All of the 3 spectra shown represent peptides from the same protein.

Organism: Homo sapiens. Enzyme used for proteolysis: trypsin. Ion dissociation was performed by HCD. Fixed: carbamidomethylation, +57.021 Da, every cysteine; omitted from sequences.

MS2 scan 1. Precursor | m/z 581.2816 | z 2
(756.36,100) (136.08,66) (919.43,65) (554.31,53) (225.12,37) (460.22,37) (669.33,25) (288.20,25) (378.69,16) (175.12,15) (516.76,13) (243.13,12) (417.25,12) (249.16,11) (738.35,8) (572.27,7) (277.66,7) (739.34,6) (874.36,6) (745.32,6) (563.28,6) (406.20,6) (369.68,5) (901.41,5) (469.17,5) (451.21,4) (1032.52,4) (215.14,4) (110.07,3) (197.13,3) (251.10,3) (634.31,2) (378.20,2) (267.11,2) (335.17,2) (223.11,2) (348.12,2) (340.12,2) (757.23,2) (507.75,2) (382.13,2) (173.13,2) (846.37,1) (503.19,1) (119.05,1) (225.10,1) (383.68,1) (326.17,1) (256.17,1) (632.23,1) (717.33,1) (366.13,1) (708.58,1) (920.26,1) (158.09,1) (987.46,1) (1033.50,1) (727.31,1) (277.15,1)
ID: (+42.01)-SLYSDHELR
Confidence in the match: 0.99
Interpreted peaks: 175.12 is y1, 288.20 is y2, 417.25 is y3, 554.31 is y4, 277.66 is y4^2, 669.33 is y5, 335.17 is y5^2, 756.36 is y6, 378.69 is y6^2, 919.43 is y7, 460.22 is y7^2, 1032.52 is y8, 516.76 is y8^2, 243.13 is b2, 406.20 is b3, 745.32 is b6, 874.36 is b7, 158.09 is y1-NH3, 326.17 is y5-H2O^2, 738.35 is y6-H2O, 739.34 is y6-NH3, 369.68 is y6-H2O^2, 901.41 is y7-H2O, 451.21 is y7-H2O^2, 507.75 is y8-H2O^2, 225.12 is b2-H2O, 727.31 is b6-H2O, 215.14 is a2, 378.20 is a3, 717.33 is a6, 846.37 is a7, 572.27 is p-H2O^2, 223.11 is internal YS-CO, 249.16 is internal LY-CO, 251.10 is internal YS, 267.11 is internal HE, 277.15 is internal LY, 340.12 is internal SDH, 348.12 is internal YSD-H2O, 366.13 is internal YSD, 382.13 is internal DHE, 469.17 is internal SDHE, 503.19 is internal YSDH, 110.07 is Imm-H, 136.08 is Imm-Y

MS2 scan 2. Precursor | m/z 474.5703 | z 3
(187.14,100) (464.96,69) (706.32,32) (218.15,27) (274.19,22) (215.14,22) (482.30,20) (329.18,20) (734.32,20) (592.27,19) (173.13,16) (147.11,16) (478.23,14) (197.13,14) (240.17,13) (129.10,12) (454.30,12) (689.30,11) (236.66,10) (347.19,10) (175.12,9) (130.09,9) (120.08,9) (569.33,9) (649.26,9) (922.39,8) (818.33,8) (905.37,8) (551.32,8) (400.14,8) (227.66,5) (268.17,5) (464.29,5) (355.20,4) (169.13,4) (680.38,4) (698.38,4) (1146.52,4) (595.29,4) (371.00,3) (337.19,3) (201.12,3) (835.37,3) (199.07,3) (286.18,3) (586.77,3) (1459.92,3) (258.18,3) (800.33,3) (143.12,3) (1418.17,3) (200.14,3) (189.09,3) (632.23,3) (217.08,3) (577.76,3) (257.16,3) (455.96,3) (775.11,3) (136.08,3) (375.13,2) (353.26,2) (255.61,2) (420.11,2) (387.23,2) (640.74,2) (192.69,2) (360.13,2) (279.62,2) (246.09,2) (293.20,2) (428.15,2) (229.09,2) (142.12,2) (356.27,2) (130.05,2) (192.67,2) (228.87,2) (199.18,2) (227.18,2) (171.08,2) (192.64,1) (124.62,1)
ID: TLATLSENNMEAK
Confidence in the match: 0.99
Interpreted peaks: 147.11 is y1, 218.15 is y2, 347.19 is y3, 478.23 is y4, 592.27 is y5, 706.32 is y6, 835.37 is y7, 922.39 is y8, 215.14 is b2, 286.18 is b3, 129.10 is y1-H2O, 130.09 is y1-NH3, 200.14 is y2-H2O, 201.12 is y2-NH3, 329.18 is y3-H2O, 689.30 is y6-NH3, 818.33 is y7-NH3, 905.37 is y8-NH3, 595.29 is y11-H2O^2, 197.13 is b2-H2O, 268.17 is b3-H2O, 482.30 is b5-H2O, 569.33 is b6-H2O, 698.38 is b7-H2O, 187.14 is a2, 258.18 is a3, 189.09 is internal SE-CO, 199.07 is internal SE-H2O, 217.08 is internal SE, 229.09 is internal NN, 246.09 is internal NM, 360.13 is internal NNM, 375.13 is internal NME

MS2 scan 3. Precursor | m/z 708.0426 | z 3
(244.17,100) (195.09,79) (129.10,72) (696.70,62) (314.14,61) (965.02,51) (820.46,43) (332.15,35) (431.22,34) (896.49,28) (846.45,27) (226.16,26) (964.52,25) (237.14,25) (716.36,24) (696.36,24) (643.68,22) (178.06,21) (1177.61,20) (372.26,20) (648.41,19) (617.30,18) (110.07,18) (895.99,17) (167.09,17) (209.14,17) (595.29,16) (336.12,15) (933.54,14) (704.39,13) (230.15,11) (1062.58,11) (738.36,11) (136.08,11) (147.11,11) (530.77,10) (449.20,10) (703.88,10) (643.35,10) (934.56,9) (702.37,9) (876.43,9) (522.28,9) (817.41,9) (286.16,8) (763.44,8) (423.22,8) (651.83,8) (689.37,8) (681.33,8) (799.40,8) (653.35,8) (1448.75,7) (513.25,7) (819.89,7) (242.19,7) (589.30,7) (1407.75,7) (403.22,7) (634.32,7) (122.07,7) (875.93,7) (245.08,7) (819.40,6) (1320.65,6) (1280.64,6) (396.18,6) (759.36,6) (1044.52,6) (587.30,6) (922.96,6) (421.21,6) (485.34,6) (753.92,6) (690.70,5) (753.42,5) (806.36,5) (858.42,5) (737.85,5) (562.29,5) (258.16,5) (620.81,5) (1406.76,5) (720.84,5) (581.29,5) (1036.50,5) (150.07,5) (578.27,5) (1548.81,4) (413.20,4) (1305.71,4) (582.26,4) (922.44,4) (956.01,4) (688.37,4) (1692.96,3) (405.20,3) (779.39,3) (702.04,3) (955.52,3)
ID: GHHVWVTKDELGDYLKPK
Confidence in the match: 0.99
Interpreted peaks: 147.11 is y1, 244.17 is y2, 372.26 is y3, 485.34 is y4, 648.41 is y5, 763.44 is y6, 820.46 is y7, 933.54 is y8, 1062.58 is y9, 1177.61 is y10, 589.30 is y10^2, 1305.71 is y11, 653.35 is y11^2, 1406.76 is y12, 703.88 is y12^2, 753.42 is y13^2, 846.45 is y14^2, 895.99 is y15^2, 964.52 is y16^2, 643.35 is y16^3, 195.09 is b2, 332.15 is b3, 431.22 is b4, 617.30 is b5, 716.36 is b6, 817.41 is b7, 530.77 is b9^2, 595.29 is b10^2, 651.83 is b11^2, 737.85 is b13^2, 875.93 is b15^2, 129.10 is y1-H2O, 226.16 is y2-H2O, 955.52 is y16-H2O^2, 956.01 is y16-NH3^2, 314.14 is b3-H2O, 413.20 is b4-H2O, 799.40 is b7-H2O, 167.09 is a2, 403.22 is a4, 688.37 is a6, 702.04 is p-H2O^3, 702.37 is p-NH3^3, 209.14 is internal HV-CO, 230.15 is internal TK, 237.14 is internal HV, 242.19 is internal LK, 245.08 is internal DE, 258.16 is internal VW-CO, 286.16 is internal VW, 336.12 is internal GDY, 423.22 is internal HVW, 449.20 is internal LGDY, 522.28 is internal HVWV, 110.07 is Imm-H, 136.08 is Imm-Y, 704.39 is y12^2 M+1, 753.92 is y13^2 M+1, 876.43 is b15^2 M+1, 896.49 is y15^2 M+1, 965.02 is y16^2 M+1, 1407.75 is y12 M+1

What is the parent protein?
Large ribosomal subunit protein mL46 (MRPL46, Q9H2W6).

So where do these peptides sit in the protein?
SLYSDHELR (82-90), TLATLSENNMEAK (191-203), GHHVWVTKDELGDYLKPK (250-267).

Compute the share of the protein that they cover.
A total of 40 of 279 residues (14%).